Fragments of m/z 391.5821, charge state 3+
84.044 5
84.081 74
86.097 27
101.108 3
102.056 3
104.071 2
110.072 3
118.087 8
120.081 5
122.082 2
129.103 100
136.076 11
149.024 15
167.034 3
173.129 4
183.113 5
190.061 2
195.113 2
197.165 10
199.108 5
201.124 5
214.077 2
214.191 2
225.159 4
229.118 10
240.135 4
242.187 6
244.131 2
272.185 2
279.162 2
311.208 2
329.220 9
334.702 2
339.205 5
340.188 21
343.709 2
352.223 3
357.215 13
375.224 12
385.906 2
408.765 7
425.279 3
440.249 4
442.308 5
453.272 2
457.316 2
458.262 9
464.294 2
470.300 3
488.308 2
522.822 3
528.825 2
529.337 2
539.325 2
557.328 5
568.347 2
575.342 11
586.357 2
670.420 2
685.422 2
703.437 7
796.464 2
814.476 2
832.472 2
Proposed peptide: KIDIKSIKEV, near certain, 99%
PTMs: none; Intensity explained: 55%; Taxon: Homo sapiens; Neutral mass: 1171.724 Da
Peak assignments: 84.081: imm(K-NH3), 86.097: imm(L/I), 340.188: b3-NH3, 357.215: b3, 375.224: y3, 575.342: y5, 229.118: y2-H2O, 458.262: internal SIKE, 329.220: a3, 118.087: y1, 703.437: y6, 408.765: y7++, 242.187: b2, 339.205: b3-H2O, 84.044: imm(E-H2O), 442.308: a4, 557.328: y5-H2O, 225.159: b2-NH3, 352.223: y6++, 102.056: imm(E), 470.300: b4, 101.108: a1, 522.822: y9++, 385.906: precursor-NH3+++, 343.709: y6-NH3++, 214.191: a2, 453.272: b4-NH3, 685.422: b6, 457.316: internal KSIK, 334.702: b6-NH3++, 488.308: y4

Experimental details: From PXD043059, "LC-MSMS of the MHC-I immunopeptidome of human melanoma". This one is from Homo sapiens. The sample: extract: MHC class I immunoprecipitated peptides. No protease was added before measurement. Spectra from orbitrap.